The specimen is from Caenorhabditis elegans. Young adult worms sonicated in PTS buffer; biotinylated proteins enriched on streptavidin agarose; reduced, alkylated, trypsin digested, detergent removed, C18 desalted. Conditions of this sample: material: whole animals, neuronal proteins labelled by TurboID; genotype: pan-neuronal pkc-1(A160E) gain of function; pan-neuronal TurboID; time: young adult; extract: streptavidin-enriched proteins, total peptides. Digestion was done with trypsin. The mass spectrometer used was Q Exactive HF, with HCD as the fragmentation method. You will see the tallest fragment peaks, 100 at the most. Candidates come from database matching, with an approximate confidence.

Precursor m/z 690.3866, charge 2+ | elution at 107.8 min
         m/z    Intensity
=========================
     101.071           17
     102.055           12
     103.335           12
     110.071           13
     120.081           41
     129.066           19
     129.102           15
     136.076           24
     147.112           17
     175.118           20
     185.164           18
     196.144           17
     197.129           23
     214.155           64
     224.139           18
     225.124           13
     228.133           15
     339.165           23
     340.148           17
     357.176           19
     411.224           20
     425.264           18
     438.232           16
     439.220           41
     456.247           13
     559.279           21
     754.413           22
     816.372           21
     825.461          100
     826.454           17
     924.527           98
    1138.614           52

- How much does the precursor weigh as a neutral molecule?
  1378.759 Da, found by subtracting 1.00728 from the m/z and multiplying the difference by 2.

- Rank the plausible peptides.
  {"QIDVVATVEHLR": "firm, 99%"}

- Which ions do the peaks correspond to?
  175.118 (y1), 425.264 (y3), 754.413 (y6), 825.461 (y7), 924.527 (y8), 1138.614 (y10), 357.176 (b3), 456.247 (b4), 826.454 (b8), 224.139 (b2-H2O), 225.124 (b2-NH3), 339.165 (b3-H2O), 340.148 (b3-NH3), 438.232 (b4-H2O), 439.220 (b4-NH3), 101.071 (a1), 214.155 (a2), 102.055 (immonium E), 110.071 (immonium H)

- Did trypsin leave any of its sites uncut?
  No missed cleavages.